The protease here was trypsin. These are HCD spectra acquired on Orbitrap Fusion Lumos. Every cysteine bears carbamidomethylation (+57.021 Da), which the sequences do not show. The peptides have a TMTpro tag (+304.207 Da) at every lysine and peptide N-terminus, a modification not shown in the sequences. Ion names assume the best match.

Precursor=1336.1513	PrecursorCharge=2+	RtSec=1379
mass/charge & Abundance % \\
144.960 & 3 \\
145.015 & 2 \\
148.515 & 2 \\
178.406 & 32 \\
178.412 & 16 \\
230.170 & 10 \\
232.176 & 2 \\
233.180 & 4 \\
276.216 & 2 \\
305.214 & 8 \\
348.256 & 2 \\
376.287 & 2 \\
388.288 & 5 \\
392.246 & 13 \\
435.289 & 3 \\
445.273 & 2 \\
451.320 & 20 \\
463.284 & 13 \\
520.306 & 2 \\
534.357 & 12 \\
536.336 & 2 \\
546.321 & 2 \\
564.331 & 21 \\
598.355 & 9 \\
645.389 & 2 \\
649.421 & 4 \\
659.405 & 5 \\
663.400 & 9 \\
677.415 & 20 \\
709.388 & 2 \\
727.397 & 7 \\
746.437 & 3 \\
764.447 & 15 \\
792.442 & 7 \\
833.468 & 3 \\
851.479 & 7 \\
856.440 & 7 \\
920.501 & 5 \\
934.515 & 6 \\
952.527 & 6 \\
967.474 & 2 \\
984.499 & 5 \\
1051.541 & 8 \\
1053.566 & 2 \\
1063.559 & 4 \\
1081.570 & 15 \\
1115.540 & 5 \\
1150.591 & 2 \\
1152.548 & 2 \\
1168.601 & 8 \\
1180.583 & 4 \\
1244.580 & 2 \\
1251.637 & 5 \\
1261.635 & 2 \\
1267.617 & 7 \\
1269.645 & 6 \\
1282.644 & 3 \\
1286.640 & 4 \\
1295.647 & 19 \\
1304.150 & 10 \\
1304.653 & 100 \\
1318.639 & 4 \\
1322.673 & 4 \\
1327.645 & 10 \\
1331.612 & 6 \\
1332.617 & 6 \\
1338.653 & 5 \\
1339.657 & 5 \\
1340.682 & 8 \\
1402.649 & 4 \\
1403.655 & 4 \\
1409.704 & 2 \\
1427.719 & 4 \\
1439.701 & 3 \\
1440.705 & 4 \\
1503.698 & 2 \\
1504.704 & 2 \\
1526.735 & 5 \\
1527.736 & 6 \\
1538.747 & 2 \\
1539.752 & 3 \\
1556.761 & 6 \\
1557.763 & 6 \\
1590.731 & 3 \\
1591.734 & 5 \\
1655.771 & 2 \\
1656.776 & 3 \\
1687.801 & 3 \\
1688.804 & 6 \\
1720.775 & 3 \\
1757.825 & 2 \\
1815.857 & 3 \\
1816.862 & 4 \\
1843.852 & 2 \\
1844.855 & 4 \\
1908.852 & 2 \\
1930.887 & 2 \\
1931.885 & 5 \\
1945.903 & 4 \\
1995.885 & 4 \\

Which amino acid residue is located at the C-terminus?
Lysine, written K.

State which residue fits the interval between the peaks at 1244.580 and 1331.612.
A gap of 87.032 fits serine (S), residue mass 87.032.

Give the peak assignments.
451.320,y1 +K
598.355,y2 +M(ox)
727.397,y3 +E
856.440,y4 +E
984.499,y5 +Q
1115.540,y6 +M
1244.580,y7 +E
1331.612,y8 +S
1402.649,y9 +A
1503.698,y10 +T
1590.731,y11 +S
392.246,b1 +S
463.284,b2 +A
564.331,b3 +T
677.415,b4 +L
764.447,b5 +S
851.479,b6 +S
952.527,b7 +T
1081.570,b8 +E
1168.601,b9 +S
1269.645,b10 +T
1340.682,b11 +A
1427.719,b12 +S
1556.761,b13 +E
1687.801,b14 +M
1815.857,b15 +Q
534.357,y2-CH4SO
663.400,y3-CH4SO
709.388,y3-H2O
792.442,y4-CH4SO
920.501,y5-CH4SO
967.474,y5-NH3
1051.541,y6-CH4SO
1180.583,y7-CH4SO
1267.617,y8-CH4SO
1338.653,y9-CH4SO
1439.701,y10-CH4SO
1526.735,y11-CH4SO
1655.771,y12-CH4SO
1843.852,y14-CH4SO
1930.887,y15-CH4SO
445.273,b2-H2O
546.321,b3-H2O
659.405,b4-H2O
746.437,b5-H2O
833.468,b6-H2O
934.515,b7-H2O
1063.559,b8-H2O
1150.591,b9-H2O
1251.637,b10-H2O
1322.673,b11-H2O
1409.704,b12-H2O
1538.747,b13-H2O
435.289,a2
536.336,a3
649.421,a4
1304.150,p-CH4SO 2+
1327.645,p-NH3 2+
305.214,cleaved tag
1332.617,y8 13C
1339.657,y9-CH4SO 13C
1403.655,y9 13C
1440.705,y10-CH4SO 13C
1504.704,y10 13C
1527.736,y11-CH4SO 13C
1539.752,b13-H2O 13C
1557.763,b13 13C
1591.734,y11 13C
1656.776,y12-CH4SO 13C
1816.862,b15 13C
1844.855,y14-CH4SO 13C

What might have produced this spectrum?
SATLSSTESTASEMQEEM(ox)K [firm, 99%]

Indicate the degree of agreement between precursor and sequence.
Compared with the calculated m/z (1336.1503), the error amounts to +0.7 ppm.

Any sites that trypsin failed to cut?
No missed sites.

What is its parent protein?
A-kinase anchor protein 12 (AKAP12, Q02952), residues 640 to 658.

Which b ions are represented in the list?
b1, b2, b3, b4, b5, b6, b7, b8, b9, b10, b11, b12, b13, b14 and b15.